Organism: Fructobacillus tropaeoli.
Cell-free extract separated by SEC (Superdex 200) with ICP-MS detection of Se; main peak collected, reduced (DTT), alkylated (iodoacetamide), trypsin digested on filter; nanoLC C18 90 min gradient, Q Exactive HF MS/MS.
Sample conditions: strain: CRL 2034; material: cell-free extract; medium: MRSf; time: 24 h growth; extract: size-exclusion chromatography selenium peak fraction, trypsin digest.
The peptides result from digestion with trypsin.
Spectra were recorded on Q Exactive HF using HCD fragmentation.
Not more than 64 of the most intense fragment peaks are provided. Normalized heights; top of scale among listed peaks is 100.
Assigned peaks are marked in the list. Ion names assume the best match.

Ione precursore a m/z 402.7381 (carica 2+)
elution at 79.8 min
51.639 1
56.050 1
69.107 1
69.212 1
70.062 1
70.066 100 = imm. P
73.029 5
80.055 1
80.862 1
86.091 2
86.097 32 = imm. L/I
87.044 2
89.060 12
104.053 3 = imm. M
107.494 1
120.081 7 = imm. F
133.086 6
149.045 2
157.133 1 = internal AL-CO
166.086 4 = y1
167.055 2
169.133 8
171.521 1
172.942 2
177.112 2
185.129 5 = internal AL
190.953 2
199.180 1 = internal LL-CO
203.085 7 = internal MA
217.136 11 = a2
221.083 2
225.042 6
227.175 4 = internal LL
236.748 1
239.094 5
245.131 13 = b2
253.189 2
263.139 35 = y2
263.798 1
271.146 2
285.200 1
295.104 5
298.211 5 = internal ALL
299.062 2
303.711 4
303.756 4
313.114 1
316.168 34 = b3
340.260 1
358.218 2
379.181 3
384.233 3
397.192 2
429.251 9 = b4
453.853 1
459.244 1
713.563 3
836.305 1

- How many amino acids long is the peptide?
  7 residues long.

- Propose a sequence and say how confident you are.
  IMALLPF (fairly high, 90%)

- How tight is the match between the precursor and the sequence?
  Taking 402.7380 as the calculated m/z, the error equals +0.1 ppm.

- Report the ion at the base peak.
  m/z 70.066 represents imm. P, namely the immonium ion of proline.

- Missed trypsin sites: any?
  Zero.